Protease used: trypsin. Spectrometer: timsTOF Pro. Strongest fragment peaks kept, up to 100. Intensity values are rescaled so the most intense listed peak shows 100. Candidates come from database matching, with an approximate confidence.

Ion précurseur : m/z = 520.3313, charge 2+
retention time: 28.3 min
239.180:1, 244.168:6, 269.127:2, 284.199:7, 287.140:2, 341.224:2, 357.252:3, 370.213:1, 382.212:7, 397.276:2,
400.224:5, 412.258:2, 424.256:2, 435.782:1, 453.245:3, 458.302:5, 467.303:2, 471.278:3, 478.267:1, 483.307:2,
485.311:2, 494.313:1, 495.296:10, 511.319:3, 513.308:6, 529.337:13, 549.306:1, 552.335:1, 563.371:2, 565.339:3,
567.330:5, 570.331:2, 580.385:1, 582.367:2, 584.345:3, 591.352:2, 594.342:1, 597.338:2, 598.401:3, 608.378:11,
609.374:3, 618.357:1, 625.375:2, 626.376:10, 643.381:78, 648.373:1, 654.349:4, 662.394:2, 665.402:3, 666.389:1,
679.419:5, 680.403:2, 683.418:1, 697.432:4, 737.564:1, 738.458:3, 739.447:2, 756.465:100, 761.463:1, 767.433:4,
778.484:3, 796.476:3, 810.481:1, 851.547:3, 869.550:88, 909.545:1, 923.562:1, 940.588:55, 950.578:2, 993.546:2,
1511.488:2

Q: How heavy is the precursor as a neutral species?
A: Mass (neutral) 1038.648 Da, computed as (m/z − 1.00728) × 2.

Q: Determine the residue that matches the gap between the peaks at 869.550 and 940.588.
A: The spacing comes out at 71.038. That corresponds to alanine (A), residue mass 71.037.

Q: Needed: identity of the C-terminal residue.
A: Residue: lysine (K).

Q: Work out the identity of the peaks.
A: 244.17 is y2, 284.20 is b3, 357.25 is y3, 400.22 is int. LNAT, 412.26 is int. ALLN, 458.30 is y4, 529.34 is y5, 565.34 is b6-NH3, 582.37 is b6, 625.38 is y6-H2O, 643.38 is y6, 665.40 is b7-H2O, 666.39 is b7-NH3, 683.42 is b7, 738.46 is y7-H2O, 739.45 is y7-NH3, 756.47 is y7, 778.48 is b8-H2O, 851.55 is y8-H2O, 869.55 is y8, 923.56 is y9-NH3, 940.59 is y9

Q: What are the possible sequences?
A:
1. VALLNATLPK: firm

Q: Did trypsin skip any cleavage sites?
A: None were missed.

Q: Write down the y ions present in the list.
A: y2, y3, y4, y5, y6, y7, y8 and y9.